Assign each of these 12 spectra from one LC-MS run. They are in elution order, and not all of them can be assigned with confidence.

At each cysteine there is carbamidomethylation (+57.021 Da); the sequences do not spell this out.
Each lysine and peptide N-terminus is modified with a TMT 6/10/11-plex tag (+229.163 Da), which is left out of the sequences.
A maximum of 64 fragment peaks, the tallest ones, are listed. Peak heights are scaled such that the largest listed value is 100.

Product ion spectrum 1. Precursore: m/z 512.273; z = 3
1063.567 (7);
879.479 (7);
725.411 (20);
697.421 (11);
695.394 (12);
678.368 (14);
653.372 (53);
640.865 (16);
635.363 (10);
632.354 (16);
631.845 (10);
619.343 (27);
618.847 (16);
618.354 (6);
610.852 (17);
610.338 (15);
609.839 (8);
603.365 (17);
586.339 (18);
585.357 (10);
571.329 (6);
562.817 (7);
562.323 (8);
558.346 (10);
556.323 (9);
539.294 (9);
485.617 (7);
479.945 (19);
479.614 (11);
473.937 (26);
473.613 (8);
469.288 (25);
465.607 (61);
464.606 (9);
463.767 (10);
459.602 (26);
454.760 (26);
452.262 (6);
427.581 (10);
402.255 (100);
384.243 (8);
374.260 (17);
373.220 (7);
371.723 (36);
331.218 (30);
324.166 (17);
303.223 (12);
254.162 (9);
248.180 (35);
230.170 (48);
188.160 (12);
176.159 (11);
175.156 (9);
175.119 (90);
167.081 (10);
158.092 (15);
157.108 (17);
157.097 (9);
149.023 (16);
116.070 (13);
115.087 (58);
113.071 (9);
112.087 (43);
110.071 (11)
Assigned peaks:
  402.255 b2
  175.119 y1
  230.170 cleaved tag
  112.087 immonium R-NH3
  371.723 b5++
  331.218 b1
  454.760 b7-H2O++
  725.411 b5-NH3
  479.945 precursor-H3PO4+++ M+1
  586.339 b4
  157.108 y1-H2O
  374.260 a2
  158.092 y1-NH3
  695.394 y6-H3PO4
  303.223 a1
  479.614 precursor-H3PO4+++
  463.767 b7++
  558.346 a4
  384.243 b2-H2O
Hits:
  TAPSRPSPT[Phospho]RR (prob. 60%)
  TAPSRPS[Phospho]PTRR (prob. 35%)
The peaks do not settle the modification site.

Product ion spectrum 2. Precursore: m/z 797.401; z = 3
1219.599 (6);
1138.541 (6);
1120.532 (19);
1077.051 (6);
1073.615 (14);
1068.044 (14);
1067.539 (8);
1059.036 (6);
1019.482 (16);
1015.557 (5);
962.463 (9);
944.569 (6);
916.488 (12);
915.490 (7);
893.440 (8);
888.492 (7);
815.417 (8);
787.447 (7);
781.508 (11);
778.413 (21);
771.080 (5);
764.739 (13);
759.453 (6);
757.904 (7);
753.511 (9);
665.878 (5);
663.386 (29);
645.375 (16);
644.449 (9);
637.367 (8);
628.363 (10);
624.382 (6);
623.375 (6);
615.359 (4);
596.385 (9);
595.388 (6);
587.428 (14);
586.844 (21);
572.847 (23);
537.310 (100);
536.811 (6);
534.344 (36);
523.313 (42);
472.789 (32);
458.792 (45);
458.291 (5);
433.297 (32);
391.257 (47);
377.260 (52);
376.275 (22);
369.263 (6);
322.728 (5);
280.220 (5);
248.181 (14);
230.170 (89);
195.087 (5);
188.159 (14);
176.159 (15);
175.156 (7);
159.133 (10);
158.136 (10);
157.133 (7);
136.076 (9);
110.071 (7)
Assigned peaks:
  537.310 b5++
  230.170 cleaved tag
  391.257 b3++
  534.344 y3
  433.297 y2
  472.789 b4++
  663.386 y4
  376.275 y1
  778.413 y5
  586.844 b6++
  1120.532 y9-H3PO4
  1019.482 y8-H3PO4
  645.375 y4-H2O
  587.428 b1
  1073.615 b5
  764.739 precursor-H3PO4+++
  781.508 b3
  628.363 b7-H2O++
  753.511 a3
  644.449 b2
  136.076 immonium Y
  962.463 y7-H3PO4
  893.440 y6
  815.417 b11-H3PO4++
  637.367 b7++
  757.904 b10-H3PO4++
  110.071 immonium H
  1219.599 y10-H3PO4
  944.569 b4
  195.087 int. GH
  665.878 b8++
  322.728 b2++
Hits:
  KGHYEVTGS[Phospho]DDETGK (prob. 99%)

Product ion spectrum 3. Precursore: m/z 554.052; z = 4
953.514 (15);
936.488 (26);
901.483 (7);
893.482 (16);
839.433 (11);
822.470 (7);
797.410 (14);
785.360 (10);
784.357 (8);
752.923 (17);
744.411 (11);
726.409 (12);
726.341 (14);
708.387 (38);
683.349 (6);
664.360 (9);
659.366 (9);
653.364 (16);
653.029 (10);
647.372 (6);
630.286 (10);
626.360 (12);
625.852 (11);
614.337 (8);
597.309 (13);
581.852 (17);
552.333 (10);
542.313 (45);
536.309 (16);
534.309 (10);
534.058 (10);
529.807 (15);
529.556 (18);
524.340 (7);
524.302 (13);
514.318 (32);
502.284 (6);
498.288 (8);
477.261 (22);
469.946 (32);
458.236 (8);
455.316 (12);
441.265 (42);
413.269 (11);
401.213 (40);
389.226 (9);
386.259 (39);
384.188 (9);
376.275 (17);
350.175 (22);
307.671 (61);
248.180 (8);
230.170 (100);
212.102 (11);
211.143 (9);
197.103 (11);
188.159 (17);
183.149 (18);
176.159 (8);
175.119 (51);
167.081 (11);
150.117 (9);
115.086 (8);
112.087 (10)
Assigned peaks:
  230.170 cleaved tag
  307.671 y5++
  175.119 y1
  542.313 b3
  441.265 b2
  401.213 y3
  708.387 b5-H3PO4
  469.946 y10+++
  514.318 a3
  936.488 y8-NH3
  477.261 y8++
  529.556 precursor-H3PO4++++
  183.149 int. PL-CO
  581.852 b7-H3PO4++
  953.514 y8
  529.807 precursor-H3PO4++++ M+1
  597.309 y5-NH3
  524.302 b3-H2O
  455.316 int. PK
  839.433 y7-NH3
  413.269 a2
  112.087 immonium R-NH3
  384.188 y3-NH3
  211.143 int. PL
  614.337 y5
  647.372 y9-NH3++
Hits:
  PNTPS[Phospho]PKPLEGRPER (prob. 95%)

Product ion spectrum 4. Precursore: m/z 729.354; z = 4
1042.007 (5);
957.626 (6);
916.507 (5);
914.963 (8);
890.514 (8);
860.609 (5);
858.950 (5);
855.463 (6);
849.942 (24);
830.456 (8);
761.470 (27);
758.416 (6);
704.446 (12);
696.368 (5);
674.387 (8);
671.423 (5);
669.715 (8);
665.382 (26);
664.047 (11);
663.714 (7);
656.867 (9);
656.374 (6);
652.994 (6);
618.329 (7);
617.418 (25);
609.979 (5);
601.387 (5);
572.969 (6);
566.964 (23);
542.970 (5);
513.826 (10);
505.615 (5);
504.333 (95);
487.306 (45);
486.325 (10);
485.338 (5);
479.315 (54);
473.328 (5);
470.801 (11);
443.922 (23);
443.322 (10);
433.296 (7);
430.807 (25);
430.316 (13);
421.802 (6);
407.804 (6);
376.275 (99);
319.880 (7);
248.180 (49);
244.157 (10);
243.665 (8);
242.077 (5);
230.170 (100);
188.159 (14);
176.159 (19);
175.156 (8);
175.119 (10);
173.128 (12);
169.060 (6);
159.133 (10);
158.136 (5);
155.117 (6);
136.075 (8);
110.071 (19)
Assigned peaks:
  230.170 cleaved tag
  376.275 y1
  504.333 y2
  479.315 b4++
  487.306 y2-NH3
  761.470 y5
  665.382 b8-H3PO4++
  617.418 y3
  704.446 y4
  470.801 b4-NH3++
  244.157 y2-NH3++
  486.325 y2-H2O
  513.826 b5-H3PO4++
  890.514 y6
  319.880 b4+++
  421.802 b3++
  957.626 b4
  485.338 b2
Hits:
  VRKN[Deamidated]S[Phospho]STDQGS[Phospho]DEEGSLQK as its M+1 isotope (prob. 90%)

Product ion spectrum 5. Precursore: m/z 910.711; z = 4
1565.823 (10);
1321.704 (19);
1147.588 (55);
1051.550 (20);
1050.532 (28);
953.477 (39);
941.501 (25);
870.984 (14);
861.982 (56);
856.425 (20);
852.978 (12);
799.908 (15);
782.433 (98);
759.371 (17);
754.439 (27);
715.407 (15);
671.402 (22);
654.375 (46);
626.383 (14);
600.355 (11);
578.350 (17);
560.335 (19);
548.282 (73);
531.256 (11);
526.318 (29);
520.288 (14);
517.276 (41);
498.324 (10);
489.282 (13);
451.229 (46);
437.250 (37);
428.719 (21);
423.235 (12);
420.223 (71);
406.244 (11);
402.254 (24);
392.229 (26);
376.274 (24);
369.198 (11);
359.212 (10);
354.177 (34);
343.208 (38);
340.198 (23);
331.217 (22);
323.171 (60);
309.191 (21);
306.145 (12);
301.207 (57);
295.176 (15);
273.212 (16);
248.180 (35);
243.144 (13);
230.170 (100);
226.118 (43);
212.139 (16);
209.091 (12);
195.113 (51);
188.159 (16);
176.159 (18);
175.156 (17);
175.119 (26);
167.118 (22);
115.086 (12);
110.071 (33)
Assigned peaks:
  230.170 cleaved tag
  782.433 b5
  548.282 int. PPPQQ
  420.223 int. QPPP
  323.171 int. QPP
  301.207 b1
  1147.588 y11-H3PO4
  451.229 int. QQPP
  654.375 b4
  517.276 int. PPPPQ
  953.477 y9-H3PO4
  343.208 y3
  354.177 int. PQQ
  526.318 b3
  1050.532 y10-H3PO4
  754.439 a5
  175.119 y1
  428.719 y8-H3PO4++
  856.425 y8-H3PO4
  759.371 y7-H3PO4
  273.212 a1
  626.383 a4
  498.324 a3
Hits:
  APQQQPPPQQPPPPQPPPQQPPPPPSYS[Phospho]PAR as its M+2 isotope (prob. 60%)
  APQQQPPPQQPPPPQPPPQQPPPPPS[Phospho]YSPAR as its M+2 isotope (prob. 15%)
  APQQQPPPQQPPPPQPPPQ[Deamidated]QPPPPPSYS[Phospho]PAR as its M+1 isotope (prob. 5%)
  APQQQPPPQQPPPPQPPPQQ[Deamidated]PPPPPSYS[Phospho]PAR as its M+1 isotope (prob. 5%)

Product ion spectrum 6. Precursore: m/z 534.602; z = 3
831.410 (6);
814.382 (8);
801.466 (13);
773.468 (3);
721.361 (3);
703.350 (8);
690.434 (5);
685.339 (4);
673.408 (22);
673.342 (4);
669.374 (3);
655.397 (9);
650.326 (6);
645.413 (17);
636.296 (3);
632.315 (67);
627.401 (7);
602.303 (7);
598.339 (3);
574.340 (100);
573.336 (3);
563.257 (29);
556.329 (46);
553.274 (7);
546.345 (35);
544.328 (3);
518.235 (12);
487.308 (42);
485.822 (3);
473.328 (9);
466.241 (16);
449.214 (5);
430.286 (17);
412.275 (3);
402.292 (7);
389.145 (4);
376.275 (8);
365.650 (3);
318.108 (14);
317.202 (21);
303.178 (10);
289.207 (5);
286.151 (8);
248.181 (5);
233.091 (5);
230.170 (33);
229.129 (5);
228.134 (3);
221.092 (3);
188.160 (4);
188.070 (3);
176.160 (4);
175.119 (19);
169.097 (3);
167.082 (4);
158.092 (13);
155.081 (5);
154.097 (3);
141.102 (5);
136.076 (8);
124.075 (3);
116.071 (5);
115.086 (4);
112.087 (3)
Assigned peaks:
  574.340 b4
  632.315 y6-H3PO4
  556.329 b4-H2O
  487.308 b3
  546.345 a4
  230.170 cleaved tag
  673.408 b5
  317.202 b1
  175.119 y1
  645.413 a5
  430.286 b2
  466.241 y4
  158.092 y1-NH3
  801.466 b6
  303.178 y3
  655.397 b5-H2O
  136.076 immonium Y
  286.151 y3-NH3
  703.350 y7-H3PO4
  402.292 a2
  831.410 y8-H3PO4
  229.129 y2-NH3
  289.207 a1
  141.102 int. AP-CO
  449.214 y4-NH3
  773.468 a6
  169.097 int. AP
  112.087 immonium R-NH3
  221.092 int. YG
  365.650 y6++
  228.134 int. VQ
  412.275 b2-H2O
Hits:
  SLGSVQAPS[Phospho]YGAR (prob. 99%)

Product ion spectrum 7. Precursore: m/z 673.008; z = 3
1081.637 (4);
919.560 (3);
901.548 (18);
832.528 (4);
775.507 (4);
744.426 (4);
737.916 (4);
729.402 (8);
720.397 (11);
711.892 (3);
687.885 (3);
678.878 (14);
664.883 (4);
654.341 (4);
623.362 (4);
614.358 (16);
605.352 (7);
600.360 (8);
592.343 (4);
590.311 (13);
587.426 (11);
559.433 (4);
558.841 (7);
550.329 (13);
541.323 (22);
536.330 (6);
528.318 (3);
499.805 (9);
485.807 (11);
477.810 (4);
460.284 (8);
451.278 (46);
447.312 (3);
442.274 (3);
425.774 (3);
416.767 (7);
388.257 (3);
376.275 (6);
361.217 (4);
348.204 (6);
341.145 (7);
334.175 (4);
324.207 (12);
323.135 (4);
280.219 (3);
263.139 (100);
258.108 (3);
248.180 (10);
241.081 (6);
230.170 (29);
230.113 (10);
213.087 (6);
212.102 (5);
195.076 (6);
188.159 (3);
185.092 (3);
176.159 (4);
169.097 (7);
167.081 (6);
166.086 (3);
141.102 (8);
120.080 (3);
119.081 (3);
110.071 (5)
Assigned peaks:
  263.139 y2
  451.278 b5-H3PO4++
  230.170 cleaved tag
  901.548 b5-H3PO4
  614.358 b8-H3PO4++
  678.878 b9-H3PO4++
  550.329 b7-H3PO4++
  590.311 b7-H2O++
  587.426 b1
  230.113 int. TQ
  499.805 b6-H3PO4++
  729.402 b10-H3PO4++
  141.102 int. AP-CO
  416.767 b4++
  169.097 int. AP
  212.102 int. TQ-H2O
  832.528 b4
  559.433 a1
  775.507 b3
  654.341 b8-H2O++
  334.175 y3
  166.086 y1
  258.108 int. QE
  120.080 immonium F
  388.257 b3++
Hits:
  KSTGS[Phospho]PTQETQAPF (prob. 90%)
  KSTGSPT[Phospho]QETQAPF (prob. 5%)
The peaks do not settle the modification site.

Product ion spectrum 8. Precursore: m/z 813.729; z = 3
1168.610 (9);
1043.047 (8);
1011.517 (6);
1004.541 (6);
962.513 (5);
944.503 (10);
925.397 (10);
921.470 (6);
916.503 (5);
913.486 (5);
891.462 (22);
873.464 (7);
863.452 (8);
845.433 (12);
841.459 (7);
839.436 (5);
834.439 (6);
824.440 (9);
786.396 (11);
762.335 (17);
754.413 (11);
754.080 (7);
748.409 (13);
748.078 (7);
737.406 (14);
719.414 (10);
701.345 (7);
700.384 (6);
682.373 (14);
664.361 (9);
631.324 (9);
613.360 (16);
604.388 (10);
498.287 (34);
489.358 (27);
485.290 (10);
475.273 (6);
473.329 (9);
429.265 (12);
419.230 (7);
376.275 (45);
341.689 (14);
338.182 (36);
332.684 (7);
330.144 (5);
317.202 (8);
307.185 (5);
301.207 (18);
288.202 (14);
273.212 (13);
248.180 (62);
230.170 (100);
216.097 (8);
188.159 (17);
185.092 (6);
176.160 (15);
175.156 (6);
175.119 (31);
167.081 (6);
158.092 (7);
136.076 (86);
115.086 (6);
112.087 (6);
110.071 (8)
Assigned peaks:
  230.170 cleaved tag
  136.076 immonium Y
  498.287 b3-H3PO4
  175.119 y1
  301.207 b1
  762.335 b5-H2O
  682.373 b5-H3PO4
  288.202 y2
  273.212 a1
  845.433 b6-H3PO4
  429.265 b2
  925.397 b6-H2O
  944.503 b7-H3PO4
  824.440 y16-H3PO4++
  158.092 y1-NH3
  841.459 y8-H3PO4
  112.087 immonium R-NH3
Hits:
  AQS[Phospho]PSYVISTGVS[Phospho]PSRGSLR as its M+1 isotope (prob. 25%)
  AQS[Phospho]PSYVISTGVSPSRGS[Phospho]LR as its M+1 isotope (prob. 20%)
  AQS[Phospho]PSYVISTGVSPS[Phospho]RGSLR as its M+1 isotope (prob. 15%)
  AQSPSYVIS[Phospho]TGVS[Phospho]PSRGSLR as its M+1 isotope (prob. 5%)
The peaks do not settle the modification site.

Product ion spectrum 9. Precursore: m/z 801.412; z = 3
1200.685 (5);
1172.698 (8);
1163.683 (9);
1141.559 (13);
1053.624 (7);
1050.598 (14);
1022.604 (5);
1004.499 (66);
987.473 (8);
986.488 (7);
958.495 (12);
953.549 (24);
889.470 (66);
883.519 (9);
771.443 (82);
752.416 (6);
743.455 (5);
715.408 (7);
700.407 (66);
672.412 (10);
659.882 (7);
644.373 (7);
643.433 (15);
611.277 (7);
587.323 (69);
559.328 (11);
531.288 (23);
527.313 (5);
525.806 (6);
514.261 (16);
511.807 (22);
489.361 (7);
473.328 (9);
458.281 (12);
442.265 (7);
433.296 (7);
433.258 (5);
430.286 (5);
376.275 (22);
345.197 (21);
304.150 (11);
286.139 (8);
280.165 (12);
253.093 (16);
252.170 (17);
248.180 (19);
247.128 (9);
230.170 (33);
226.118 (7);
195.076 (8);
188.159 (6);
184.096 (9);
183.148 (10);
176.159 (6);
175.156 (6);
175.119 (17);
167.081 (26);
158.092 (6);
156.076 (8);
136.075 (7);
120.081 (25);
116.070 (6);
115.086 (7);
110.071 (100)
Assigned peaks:
  110.071 immonium H
  771.443 b5
  587.323 b3
  889.470 y9
  700.407 b4
  230.170 cleaved tag
  953.549 b7-H3PO4
  531.288 y5
  345.197 b1
  175.119 y1
  514.261 y5-NH3
  1050.598 b8-H3PO4
  458.281 b2
  559.328 a3
  672.412 a4
  1163.683 b9-H3PO4
  644.373 y6
  715.408 y7
  986.488 y10-NH3
  158.092 y1-NH3
  430.286 a2
Hits:
  DLELALS[Phospho]PIHNSSALPTTGR as its M+1 isotope (prob. 98%)

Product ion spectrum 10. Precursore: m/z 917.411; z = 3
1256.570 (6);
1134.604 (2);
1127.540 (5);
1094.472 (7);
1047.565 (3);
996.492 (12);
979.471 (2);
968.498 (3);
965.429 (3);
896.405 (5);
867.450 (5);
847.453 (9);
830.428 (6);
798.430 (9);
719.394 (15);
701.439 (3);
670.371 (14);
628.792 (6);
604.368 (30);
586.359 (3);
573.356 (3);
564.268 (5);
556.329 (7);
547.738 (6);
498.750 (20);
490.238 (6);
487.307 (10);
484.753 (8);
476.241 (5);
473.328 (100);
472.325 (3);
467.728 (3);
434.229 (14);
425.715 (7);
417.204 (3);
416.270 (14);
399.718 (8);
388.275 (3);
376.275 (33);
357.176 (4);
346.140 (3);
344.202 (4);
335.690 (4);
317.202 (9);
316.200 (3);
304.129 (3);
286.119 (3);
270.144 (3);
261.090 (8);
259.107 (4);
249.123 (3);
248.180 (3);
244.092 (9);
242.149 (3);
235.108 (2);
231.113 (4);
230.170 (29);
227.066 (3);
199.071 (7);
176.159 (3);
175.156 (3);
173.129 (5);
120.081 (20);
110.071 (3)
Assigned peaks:
  473.328 y2
  376.275 y1
  604.368 y3
  230.170 cleaved tag
  120.081 immonium F
  719.394 y4
  670.371 b5-H3PO4
  416.270 b2
  487.307 b3
  798.430 b6-H3PO4
  847.453 y5
  244.092 int. QD
  317.202 b1
  1094.472 b8-H3PO4
  556.329 b4-H3PO4
  830.428 y5-NH3
  896.405 b6
  357.176 int. LQD
  1047.565 y7
  388.275 a2
  965.429 b7-H3PO4
  586.359 y3-H2O
  242.149 int. LQ
  1134.604 y8
  235.108 int. FS
Hits:
  SVAS[Phospho]NQS[Phospho]EM[Oxidation]EFSSLQDMPK as its M+1 isotope (prob. 99%)

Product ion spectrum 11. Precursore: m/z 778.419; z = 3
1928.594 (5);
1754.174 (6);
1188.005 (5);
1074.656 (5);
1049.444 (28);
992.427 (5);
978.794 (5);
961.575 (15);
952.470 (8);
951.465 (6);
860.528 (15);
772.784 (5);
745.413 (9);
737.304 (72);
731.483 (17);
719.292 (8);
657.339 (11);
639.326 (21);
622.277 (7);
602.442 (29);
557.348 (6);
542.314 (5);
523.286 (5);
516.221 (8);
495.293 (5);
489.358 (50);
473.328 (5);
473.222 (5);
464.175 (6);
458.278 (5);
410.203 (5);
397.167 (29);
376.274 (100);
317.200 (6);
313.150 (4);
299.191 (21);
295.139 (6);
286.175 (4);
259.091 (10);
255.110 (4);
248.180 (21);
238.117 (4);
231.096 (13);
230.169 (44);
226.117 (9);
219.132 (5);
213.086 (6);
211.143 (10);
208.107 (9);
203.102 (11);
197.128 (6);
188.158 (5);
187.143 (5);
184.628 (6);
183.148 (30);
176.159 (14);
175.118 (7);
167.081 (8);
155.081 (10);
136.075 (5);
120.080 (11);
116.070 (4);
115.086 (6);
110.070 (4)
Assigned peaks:
  376.274 y1
  737.304 b4
  489.358 y2
  230.169 cleaved tag
  183.148 int. PL-CO
  397.167 b1
  602.442 y3
  1049.444 b8
  639.326 b4-H3PO4
  731.483 y4
  961.575 y6
  860.528 y5
  231.096 int. TE
  203.102 int. TE-CO
  211.143 int. PL
  155.081 int. GP
  259.091 int. EE
  226.117 int. PQ
  719.292 b4-H2O
  622.277 b3
  951.465 b8-H3PO4
  213.086 int. DP
  992.427 b7
  473.222 int. LTEE
  523.286 int. PSAGPL
  1074.656 y7
  410.203 int. PSAGP
  313.150 int. PSAG
Hits:
  S[Phospho]PQDPSAGPLLTEELIK (prob. 99%)

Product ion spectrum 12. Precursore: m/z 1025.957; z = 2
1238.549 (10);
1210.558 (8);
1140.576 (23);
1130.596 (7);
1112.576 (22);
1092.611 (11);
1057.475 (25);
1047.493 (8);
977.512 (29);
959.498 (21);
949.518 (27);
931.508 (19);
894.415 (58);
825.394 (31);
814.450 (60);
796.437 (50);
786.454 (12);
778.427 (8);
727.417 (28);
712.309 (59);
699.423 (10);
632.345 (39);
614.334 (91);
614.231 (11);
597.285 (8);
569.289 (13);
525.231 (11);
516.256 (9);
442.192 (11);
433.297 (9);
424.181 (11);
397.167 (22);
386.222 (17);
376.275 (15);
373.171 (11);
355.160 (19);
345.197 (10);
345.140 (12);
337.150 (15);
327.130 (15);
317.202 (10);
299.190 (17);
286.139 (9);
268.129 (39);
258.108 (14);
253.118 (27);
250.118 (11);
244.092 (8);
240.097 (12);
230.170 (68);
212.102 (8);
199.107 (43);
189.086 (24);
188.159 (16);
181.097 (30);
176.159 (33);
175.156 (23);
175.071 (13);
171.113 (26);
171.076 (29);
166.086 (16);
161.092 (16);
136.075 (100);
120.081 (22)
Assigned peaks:
  136.075 immonium Y
  614.334 b4-H3PO4
  230.170 cleaved tag
  814.450 b6-H3PO4
  712.309 b4
  894.415 b6-H2O
  199.107 int. PT
  268.129 int. PTS-H2O
  825.394 b5
  181.097 int. PT-H2O
  171.076 int. TS-H2O
  977.512 b7-H3PO4
  727.417 b5-H3PO4
  253.118 y2
  171.113 int. PT-CO
  1057.475 b7-H2O
  189.086 int. TS
  1140.576 b8-H3PO4
  120.081 immonium F
  386.222 b2-H3PO4
  161.092 int. TS-CO
  166.086 y1
  175.071 int. SS
  569.289 a3
  525.231 int. YYPT
  373.171 int. PTSS
  1238.549 b8
  317.202 b1
  286.139 int. PTS
  597.285 b3
  1210.558 a8
Hits:
  SS[Phospho]LDLSYYPTSSSTSF (prob. 45%)
  S[Phospho]SLDLSYYPTSSSTSF (prob. 35%)
The peaks do not settle the modification site.

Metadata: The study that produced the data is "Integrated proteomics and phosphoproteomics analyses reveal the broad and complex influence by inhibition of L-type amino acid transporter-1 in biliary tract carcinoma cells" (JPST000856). The sample is from Homo sapiens. Recorded for this sample: strain: KKU-213; material: biliary tract cancer cells; extract: IMAC phosphopeptide enrichment. The protease used was trypsin. Data were collected on Q Exactive.